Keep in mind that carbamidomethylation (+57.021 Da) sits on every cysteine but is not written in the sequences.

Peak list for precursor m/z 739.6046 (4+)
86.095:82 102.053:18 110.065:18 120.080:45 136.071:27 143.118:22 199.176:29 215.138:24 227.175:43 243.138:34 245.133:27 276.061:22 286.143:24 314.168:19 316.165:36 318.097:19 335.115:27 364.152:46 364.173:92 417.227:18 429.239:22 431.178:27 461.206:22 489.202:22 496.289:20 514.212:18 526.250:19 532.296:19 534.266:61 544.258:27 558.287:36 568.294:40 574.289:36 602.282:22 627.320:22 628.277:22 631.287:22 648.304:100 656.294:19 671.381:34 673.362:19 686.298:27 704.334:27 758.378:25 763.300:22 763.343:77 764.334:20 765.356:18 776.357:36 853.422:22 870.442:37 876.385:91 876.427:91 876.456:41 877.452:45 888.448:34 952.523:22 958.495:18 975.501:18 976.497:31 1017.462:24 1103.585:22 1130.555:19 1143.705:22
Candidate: VADSSPFALELLISDDCFVLDNGLCGK [90%]
Molecular formula: C129H203N31O44S2; Calculated monoisotopic mass: 2954.4042 Da; Backbone bonds with an ion: 9 of 26; From protein: Macrophage-capping protein (CAPG, P40121); Residues: 266-292; Organism: Homo sapiens; Neutral mass: 2954.389 Da; Order not shown by the fragments: V1-D3, S4-F7, A8-L9, E10-L11, L12-F18, G23-K27
Annotated peaks: 648.304 [y6+]; 876.427 [y8+]; 86.095 [imm. L/I]; 763.343 [y7+]; 534.266 [y5+]; 120.080 [imm. F]; 870.442 [b9-H2O+]; 316.165 [internal-PFA]; 888.448 [b9+]; 671.381 [internal-PFALEL]; 704.334 [b7+]; 431.178 [internal-ISDD]; 286.143 [b3+]; 631.287 [y6-NH3+]; 143.118 [a2+]; 1130.555 [b11+]; 318.097 [internal-SDD]; 975.501 [y9+]

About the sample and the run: In terms of species, the sample is from Homo sapiens. Deep one-shot shotgun proteome profiling of an adult human dermal fibroblast cell line using a two-meter monolithic silica C18 capillary column without prefractionation. Triplicate measurements were merged to build a customised protein database for a project on iPS cells. The proteins underwent trypsin digestion. Mass spectrometer: TripleTOF 5600.